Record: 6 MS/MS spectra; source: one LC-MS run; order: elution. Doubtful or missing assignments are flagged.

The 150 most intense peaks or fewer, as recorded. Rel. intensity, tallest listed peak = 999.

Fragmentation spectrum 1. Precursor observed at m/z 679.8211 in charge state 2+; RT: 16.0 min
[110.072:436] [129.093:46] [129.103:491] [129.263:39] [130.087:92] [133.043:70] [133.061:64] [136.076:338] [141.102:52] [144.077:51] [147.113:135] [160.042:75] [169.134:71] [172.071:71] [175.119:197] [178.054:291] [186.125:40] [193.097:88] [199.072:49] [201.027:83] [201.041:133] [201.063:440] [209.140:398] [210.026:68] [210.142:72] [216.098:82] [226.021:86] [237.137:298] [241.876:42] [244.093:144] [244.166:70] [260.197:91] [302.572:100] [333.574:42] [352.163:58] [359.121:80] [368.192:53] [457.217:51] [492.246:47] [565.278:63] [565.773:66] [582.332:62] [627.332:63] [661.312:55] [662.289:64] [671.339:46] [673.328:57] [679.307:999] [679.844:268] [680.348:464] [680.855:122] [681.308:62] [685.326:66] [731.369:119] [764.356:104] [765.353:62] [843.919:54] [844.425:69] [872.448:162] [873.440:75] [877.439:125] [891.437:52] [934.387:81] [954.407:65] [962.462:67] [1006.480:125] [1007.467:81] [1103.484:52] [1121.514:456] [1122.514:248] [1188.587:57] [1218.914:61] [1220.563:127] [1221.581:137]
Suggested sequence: HVDEINASTSER as its M+1 isotope
ID confidence: confident, 99%
Calculated mass: 1356.6270 Da
Identified fragments:
- 175.119: y1 +R
- 492.246: y4 +TSE
- 764.356: y7 +NAS
- 877.439: y8 +I
- 1006.480: y9 +E
- 1121.514: y10 +D
- 1220.563: y11 +V
- 237.137: b2 +HV
- 352.163: b3 +D
- 1103.484: y10-H2O
- 209.140: a2
- 110.072: immonium H
- 210.142: a2 13C
- 765.353: y7 13C
- 1122.514: y10 13C

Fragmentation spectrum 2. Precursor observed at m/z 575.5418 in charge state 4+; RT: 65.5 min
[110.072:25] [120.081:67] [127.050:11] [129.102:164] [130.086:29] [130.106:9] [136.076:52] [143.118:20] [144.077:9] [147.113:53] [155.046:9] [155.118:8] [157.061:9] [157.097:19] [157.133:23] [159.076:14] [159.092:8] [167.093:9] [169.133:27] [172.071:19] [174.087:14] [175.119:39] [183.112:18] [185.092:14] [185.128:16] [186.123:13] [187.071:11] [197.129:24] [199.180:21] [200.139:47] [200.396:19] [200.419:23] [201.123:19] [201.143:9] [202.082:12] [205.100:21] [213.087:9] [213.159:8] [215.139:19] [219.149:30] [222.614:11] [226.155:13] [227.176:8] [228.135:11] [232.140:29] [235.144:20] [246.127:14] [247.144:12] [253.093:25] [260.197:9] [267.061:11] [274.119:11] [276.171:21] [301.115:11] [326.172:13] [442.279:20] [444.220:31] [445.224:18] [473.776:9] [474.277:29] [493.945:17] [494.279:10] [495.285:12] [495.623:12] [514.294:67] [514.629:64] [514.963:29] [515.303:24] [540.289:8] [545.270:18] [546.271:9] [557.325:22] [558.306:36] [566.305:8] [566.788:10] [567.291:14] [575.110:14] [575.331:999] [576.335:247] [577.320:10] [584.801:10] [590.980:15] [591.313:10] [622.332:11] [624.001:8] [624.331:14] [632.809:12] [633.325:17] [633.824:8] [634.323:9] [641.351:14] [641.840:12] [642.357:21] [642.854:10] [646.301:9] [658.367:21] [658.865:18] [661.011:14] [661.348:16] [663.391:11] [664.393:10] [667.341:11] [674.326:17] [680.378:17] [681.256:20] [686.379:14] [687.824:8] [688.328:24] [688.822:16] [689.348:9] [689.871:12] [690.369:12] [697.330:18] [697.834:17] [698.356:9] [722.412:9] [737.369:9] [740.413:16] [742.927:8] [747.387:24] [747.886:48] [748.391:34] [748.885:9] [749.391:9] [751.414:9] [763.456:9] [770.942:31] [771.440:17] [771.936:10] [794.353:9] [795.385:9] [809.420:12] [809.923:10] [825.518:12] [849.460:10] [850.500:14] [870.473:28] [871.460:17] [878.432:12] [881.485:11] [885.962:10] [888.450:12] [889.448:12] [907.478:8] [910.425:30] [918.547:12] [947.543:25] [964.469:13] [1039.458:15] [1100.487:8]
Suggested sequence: NGEEVDDPKLKEH[Carbamidomethyl]AFC[Carbamidomethyl]ILK
ID confidence: doubtful, 25%
Runners-up: NGEEVDDPKLKE[Carbamidomethyl]HAFC[Carbamidomethyl]ILK, doubtful, 10%
The site of the modification is ambiguous.
Identified fragments for the first candidate:
- 147.113: y1 +K
- 260.197: y2 +L
- 680.378: y5 +FC[Carbamidomethyl]I
- 751.414: y6 +A
- 658.367: y10 2+
- 722.412: y11 2+ +K
- 770.942: y12 2+ +P
- 514.294: y12 3+
- 885.962: y14 2+ +DD
- 590.980: y14 3+
- 624.001: y15 3+ +V
- 172.071: b2 +NG
- 301.115: b3 +E
- 129.102: y1-H2O
- 130.086: y1-NH3
- 515.303: y4-H2O
- 155.046: b2-NH3
- 144.077: a2
- 110.072: immonium H
- 120.081: immonium F
- 130.106: y1-H2O 13C
- 514.629: y12 3+ 13C
- 514.963: y12 3+ 13C2
- 591.313: y14 3+ 13C
- 624.331: y15 3+ 13C
- 658.865: y10 2+ 13C
- 771.440: y12 2+ 13C
- 771.936: y12 2+ 13C2

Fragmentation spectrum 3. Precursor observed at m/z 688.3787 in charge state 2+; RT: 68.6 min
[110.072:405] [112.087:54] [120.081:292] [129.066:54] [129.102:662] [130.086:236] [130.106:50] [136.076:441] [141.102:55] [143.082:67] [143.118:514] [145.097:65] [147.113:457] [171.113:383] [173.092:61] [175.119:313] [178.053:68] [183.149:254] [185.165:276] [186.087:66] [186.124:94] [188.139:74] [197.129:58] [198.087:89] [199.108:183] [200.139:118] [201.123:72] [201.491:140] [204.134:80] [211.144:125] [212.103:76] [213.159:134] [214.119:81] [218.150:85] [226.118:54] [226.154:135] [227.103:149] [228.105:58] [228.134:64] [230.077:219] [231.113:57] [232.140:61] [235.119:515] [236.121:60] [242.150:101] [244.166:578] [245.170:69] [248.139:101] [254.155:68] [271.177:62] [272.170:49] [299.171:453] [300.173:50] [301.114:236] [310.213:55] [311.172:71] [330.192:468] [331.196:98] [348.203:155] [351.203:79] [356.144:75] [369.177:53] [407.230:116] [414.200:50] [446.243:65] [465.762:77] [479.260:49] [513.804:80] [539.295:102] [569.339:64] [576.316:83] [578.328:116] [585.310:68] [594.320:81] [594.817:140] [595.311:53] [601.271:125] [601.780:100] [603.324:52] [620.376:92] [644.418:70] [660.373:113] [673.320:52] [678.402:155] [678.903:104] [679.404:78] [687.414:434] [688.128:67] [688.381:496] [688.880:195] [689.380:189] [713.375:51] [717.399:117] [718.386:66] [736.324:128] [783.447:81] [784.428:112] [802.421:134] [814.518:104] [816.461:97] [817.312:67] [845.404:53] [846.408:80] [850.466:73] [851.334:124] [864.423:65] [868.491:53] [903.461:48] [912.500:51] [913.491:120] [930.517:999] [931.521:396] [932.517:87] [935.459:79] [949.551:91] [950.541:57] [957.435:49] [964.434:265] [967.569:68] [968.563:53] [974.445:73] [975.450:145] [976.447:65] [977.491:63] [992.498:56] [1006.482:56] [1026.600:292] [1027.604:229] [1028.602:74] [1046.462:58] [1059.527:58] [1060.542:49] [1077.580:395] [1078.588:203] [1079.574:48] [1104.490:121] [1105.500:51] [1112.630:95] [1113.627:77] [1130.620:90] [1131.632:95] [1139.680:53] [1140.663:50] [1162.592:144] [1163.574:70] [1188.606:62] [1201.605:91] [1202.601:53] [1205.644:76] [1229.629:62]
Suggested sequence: GLQFPTRPNFAK
ID confidence: confident, 99%
Calculated mass: 1374.7408 Da
Precursor mass error: +1.5 ppm
Identified fragments:
- 147.113: y1 +K
- 218.150: y2 +A
- 479.260: y4 +NF
- 576.316: y5 +P
- 930.517: y8 +PTR
- 465.762: y8 2+
- 1077.580: y9 +F
- 539.295: y9 2+
- 1205.644: y10 +Q
- 603.324: y10 2+
- 171.113: b2 +GL
- 299.171: b3 +Q
- 446.243: b4 +F
- 129.102: y1-H2O
- 130.086: y1-NH3
- 200.139: y2-H2O
- 201.123: y2-NH3
- 912.500: y8-H2O
- 913.491: y8-NH3
- 1188.606: y10-NH3
- 594.320: y10-H2O 2+
- 594.817: y10-NH3 2+
- 143.118: a2
- 271.177: a3
- 688.381: parent 2+
- 713.375: int. PTRPNF
- 112.087: immonium R-NH3
- 120.081: immonium F
- 130.106: y1-H2O 13C
- 300.173: b3 13C
- 688.880: parent 2+ 13C
- 689.380: parent 2+ 13C2
- 931.521: y8 13C
- 932.517: y8 13C2
- 1078.588: y9 13C

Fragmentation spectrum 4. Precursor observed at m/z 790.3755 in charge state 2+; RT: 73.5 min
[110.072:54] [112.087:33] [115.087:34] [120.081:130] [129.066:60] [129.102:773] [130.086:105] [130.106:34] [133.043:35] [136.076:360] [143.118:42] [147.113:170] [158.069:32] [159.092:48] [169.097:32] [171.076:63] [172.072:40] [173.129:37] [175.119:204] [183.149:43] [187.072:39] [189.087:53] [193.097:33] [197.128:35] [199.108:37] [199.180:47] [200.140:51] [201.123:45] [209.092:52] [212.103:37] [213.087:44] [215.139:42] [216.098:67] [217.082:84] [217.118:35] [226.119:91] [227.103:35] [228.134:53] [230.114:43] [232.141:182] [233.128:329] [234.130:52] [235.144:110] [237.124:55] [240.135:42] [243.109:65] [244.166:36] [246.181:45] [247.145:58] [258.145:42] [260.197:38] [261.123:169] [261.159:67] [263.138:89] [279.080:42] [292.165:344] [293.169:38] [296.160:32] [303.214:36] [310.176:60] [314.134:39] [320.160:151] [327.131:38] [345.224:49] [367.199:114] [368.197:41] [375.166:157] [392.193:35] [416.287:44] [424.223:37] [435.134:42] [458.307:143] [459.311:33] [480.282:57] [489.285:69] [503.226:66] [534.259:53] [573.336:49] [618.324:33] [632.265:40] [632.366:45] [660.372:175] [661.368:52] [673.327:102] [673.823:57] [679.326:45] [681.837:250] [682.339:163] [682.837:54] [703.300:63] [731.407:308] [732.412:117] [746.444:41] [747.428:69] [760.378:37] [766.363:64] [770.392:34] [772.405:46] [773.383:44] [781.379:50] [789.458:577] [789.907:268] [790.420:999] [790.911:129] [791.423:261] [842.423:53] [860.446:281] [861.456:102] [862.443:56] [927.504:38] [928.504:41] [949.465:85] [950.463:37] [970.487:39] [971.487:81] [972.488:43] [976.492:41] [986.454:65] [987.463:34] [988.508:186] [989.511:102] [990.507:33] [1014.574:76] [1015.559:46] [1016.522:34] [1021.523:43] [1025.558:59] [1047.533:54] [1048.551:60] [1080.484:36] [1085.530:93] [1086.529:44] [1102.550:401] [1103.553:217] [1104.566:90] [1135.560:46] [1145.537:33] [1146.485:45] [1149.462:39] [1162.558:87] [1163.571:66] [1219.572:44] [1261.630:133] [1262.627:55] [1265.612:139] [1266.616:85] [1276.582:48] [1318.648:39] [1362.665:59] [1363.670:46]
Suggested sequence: TDPYNQEASDLIGR as its M+1 isotope
ID confidence: confident, 99%
Calculated mass: 1577.7322 Da
Identified fragments:
- 175.119: y1 +R
- 232.141: y2 +G
- 345.224: y3 +I
- 458.307: y4 +L
- 573.336: y5 +D
- 660.372: y6 +S
- 731.407: y7 +A
- 860.446: y8 +E
- 988.508: y9 +Q
- 1102.550: y10 +N
- 1265.612: y11 +Y
- 1362.665: y12 +P
- 681.837: y12 2+
- 217.082: b2 +TD
- 314.134: b3 +P
- 970.487: y9-H2O
- 971.487: y9-NH3
- 1085.530: y10-NH3
- 673.327: y12-NH3 2+
- 189.087: a2
- 375.166: int. PYN
- 503.226: int. PYNQ
- 632.265: int. PYNQE
- 703.300: int. PYNQEA
- 112.087: immonium R-NH3
- 136.076: immonium Y
- 459.311: y4 13C
- 673.823: y12-NH3 2+ 13C
- 682.339: y12 2+ 13C
- 682.837: y12 2+ 13C2
- 732.412: y7 13C
- 861.456: y8 13C
- 972.488: y9-NH3 13C
- 989.511: y9 13C
- 990.507: y9 13C2
- 1086.529: y10-NH3 13C
- 1103.553: y10 13C
- 1266.616: y11 13C
- 1363.670: y12 13C

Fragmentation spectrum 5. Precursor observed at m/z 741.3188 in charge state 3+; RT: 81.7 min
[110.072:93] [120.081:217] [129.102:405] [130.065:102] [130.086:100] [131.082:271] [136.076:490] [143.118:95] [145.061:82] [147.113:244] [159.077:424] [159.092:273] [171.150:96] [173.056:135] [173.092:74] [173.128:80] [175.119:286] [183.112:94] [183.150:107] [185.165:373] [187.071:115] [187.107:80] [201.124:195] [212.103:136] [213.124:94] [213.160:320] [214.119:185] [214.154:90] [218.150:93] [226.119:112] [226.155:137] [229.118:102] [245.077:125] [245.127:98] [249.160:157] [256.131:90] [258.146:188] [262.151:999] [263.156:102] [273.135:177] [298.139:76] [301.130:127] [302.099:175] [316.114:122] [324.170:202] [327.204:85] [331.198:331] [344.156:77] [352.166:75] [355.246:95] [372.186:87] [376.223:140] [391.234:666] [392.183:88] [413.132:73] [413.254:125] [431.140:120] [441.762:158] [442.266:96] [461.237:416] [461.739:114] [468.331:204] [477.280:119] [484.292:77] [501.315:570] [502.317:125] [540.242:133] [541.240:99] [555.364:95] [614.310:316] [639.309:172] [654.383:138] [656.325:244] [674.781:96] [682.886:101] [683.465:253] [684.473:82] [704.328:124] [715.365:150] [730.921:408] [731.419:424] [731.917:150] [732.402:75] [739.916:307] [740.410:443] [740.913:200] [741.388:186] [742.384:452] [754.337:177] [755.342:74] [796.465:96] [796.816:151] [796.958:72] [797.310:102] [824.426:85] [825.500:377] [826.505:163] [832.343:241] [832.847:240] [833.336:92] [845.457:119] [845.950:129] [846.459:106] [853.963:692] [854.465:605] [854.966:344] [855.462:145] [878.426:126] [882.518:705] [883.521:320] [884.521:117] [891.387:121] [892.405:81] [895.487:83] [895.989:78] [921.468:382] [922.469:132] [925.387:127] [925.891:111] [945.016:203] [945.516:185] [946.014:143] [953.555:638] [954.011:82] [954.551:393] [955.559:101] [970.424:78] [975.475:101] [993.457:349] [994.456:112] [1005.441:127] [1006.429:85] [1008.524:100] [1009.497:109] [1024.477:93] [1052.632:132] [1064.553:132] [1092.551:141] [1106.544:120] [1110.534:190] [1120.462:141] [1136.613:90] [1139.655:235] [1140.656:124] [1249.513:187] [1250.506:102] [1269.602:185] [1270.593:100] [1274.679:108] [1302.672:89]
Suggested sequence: SAVNWADEVEDNHDVYDSR as its M+1 isotope
ID confidence: confident, 99%
Calculated mass: 2219.9356 Da
Identified fragments:
- 175.119: y1 +R
- 262.151: y2 +S
- 540.242: y4 +YD
- 639.309: y5 +V
- 754.337: y6 +D
- 891.387: y7 +H
- 1005.441: y8 +N
- 1120.462: y9 +D
- 1249.513: y10 +E
- 674.781: y11 2+ +V
- 796.816: y13 2+ +DE
- 832.343: y14 2+ +A
- 925.387: y15 2+ +W
- 159.077: b2 +SA
- 258.146: b3 +V
- 372.186: b4 +N
- 245.127: y2-NH3
- 131.082: a2
- 316.114: int. ADE
- 110.072: immonium H
- 136.076: immonium Y
- 159.092: immonium W
- 263.156: y2 13C
- 755.342: y6 13C
- 797.310: y13 2+ 13C
- 832.847: y14 2+ 13C
- 925.891: y15 2+ 13C
- 1250.506: y10 13C

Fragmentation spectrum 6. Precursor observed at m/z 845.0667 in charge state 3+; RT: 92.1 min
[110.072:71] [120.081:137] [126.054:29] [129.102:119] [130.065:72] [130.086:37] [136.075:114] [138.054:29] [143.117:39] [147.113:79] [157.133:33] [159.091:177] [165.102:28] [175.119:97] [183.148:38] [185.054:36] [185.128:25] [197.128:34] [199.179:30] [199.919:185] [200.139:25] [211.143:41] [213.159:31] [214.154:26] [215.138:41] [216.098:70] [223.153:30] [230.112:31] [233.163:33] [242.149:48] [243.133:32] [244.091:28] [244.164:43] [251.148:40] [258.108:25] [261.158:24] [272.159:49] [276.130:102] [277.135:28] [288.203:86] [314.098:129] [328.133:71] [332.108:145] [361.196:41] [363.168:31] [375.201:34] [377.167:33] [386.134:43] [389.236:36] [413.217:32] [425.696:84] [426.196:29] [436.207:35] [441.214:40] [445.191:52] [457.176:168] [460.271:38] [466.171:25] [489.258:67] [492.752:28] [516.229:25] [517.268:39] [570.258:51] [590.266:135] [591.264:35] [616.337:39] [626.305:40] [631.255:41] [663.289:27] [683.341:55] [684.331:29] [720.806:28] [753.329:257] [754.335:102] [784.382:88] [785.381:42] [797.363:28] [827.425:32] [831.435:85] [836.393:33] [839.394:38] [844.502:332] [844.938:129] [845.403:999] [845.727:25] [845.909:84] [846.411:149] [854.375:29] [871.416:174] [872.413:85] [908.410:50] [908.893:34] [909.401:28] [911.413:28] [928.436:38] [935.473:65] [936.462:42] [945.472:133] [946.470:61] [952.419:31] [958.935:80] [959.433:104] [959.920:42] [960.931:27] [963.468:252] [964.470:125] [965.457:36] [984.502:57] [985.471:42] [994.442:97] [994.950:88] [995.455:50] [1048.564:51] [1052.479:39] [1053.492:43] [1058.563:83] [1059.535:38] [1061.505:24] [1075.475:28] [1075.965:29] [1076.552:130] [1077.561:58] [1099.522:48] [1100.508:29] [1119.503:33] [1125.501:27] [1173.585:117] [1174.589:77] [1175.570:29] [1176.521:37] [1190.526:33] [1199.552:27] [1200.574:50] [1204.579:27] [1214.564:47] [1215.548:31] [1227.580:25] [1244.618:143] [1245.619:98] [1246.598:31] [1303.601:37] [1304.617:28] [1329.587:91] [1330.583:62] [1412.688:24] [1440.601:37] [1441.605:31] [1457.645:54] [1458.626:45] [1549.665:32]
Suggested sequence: [Carbamidomethyl]-FRNDYPLIQDDDLSTGHQWR
ID confidence: leaning, 65%
Runners-up: FRND[Carbamidomethyl]YPLIQDDDLSTGHQWR, doubtful, 5%
The site of the modification is ambiguous.
Identified fragments for the first candidate:
- 175.119: y1 +R
- 489.258: y3 +QW
- 626.305: y4 +H
- 683.341: y5 +G
- 784.382: y6 +T
- 871.416: y7 +S
- 436.207: y7 2+
- 984.502: y8 +L
- 492.752: y8 2+
- 1099.522: y9 +D
- 1214.564: y10 +D
- 1329.587: y11 +D
- 1457.645: y12 +Q
- 361.196: b2 +[Carbamidomethyl]-FR
- 590.266: b4 +ND
- 753.329: b5 +Y
- 377.167: b5 2+
- 425.696: b6 2+ +P
- 963.468: b7 +L
- 1076.552: b8 +I
- 1549.665: b12
- 854.375: y7-NH3
- 1440.601: y12-NH3
- 720.806: y12-NH3 2+
- 945.472: b7-H2O
- 1058.563: b8-H2O
- 1059.535: b8-NH3
- 935.473: a7
- 839.394: parent-NH3 3+
- 183.148: int. PL-CO
- 211.143: int. PL
- 214.154: int. IQ-CO
- 216.098: int. QD-CO
- 242.149: int. IQ
- 244.091: int. QD
- 110.072: immonium H
- 120.081: immonium F
- 136.075: immonium Y
- 159.091: immonium W
- 426.196: b6 2+ 13C
- 591.264: b4 13C
- 754.335: b5 13C
- 785.381: y6 13C
- 872.413: y7 13C
- 946.470: b7-H2O 13C
- 964.470: b7 13C
- 1077.561: b8 13C
- 1330.583: y11 13C
- 1441.605: y12-NH3 13C

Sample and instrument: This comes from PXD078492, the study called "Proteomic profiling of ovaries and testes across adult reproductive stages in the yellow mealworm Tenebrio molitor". The sample was sourced from Tenebrio molitor. Sample conditions: material: ovary; time: 1 days post-eclosion. Proteolysis: trypsin. Instrument and fragmentation method: Q Exactive HF, HCD.